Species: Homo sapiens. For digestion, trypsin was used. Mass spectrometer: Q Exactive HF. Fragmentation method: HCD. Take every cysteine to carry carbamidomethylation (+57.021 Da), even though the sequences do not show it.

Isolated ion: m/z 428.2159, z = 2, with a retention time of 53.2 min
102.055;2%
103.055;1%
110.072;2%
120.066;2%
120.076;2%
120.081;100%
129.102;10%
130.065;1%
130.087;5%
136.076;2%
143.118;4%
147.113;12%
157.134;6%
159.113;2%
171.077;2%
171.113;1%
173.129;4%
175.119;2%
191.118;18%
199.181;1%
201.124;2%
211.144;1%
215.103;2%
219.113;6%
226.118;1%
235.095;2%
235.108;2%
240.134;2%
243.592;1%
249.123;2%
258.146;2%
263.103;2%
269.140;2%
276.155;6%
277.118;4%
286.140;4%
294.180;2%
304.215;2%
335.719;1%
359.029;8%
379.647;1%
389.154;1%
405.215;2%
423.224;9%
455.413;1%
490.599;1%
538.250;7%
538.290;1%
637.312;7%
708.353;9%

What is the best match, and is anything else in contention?
- FAVDFEK (0.99)

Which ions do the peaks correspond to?
147.11,y1
276.16,y2
423.22,y3
538.25,y4
708.35,y6
219.11,b2
129.10,y1-H2O
130.09,y1-NH3
258.15,y2-H2O
405.22,y3-H2O
191.12,a2
143.12,internal-AV-CO
171.11,internal-AV
215.10,internal-VD
235.11,internal-DF-CO
249.12,internal-FE-CO
263.10,internal-DF
277.12,internal-FE
286.14,internal-AVD
102.06,immonium E
120.08,immonium F

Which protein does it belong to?
Dynamin-3 (DNM3, Q9UQ16), residues 336 to 342 (not unique: other genes encoding it, 2).